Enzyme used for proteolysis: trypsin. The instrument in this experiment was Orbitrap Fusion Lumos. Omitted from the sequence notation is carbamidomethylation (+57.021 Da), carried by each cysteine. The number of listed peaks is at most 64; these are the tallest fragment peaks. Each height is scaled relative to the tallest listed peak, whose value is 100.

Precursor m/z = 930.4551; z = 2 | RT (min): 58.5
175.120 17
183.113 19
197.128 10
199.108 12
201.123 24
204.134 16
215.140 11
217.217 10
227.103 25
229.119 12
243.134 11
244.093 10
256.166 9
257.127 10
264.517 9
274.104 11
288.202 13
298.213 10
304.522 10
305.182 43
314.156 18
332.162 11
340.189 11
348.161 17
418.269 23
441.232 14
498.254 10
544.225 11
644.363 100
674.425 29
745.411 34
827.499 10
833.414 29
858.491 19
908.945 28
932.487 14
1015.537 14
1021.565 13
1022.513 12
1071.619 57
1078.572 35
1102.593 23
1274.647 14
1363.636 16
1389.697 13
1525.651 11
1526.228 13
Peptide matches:
* ISMMATM[Oxidation]GYITPEITGK | fairly high, 90%
* ISMM[Oxidation]ATMGYITPEITGK | very low, 10%
The site of the modification is ambiguous.
Theoretical neutral mass: 1858.8879 Da; Explained intensity: 44%; Bonds covered: 10 of 16; Neutral mass: 1858.896 Da
Annotation for the leading candidate: y6 = 644.363, y3 = 305.182, y10 = 1078.572, y7 = 745.411, b2 = 201.123, y4 = 418.269, b2-H2O = 183.113, y8 = 858.491, b3-H2O = 314.156, y2 = 204.134, int(ITPE) = 441.232, y9 = 1021.565, b3 = 332.162, int(PEI) = 340.189, int(PEITG) = 498.254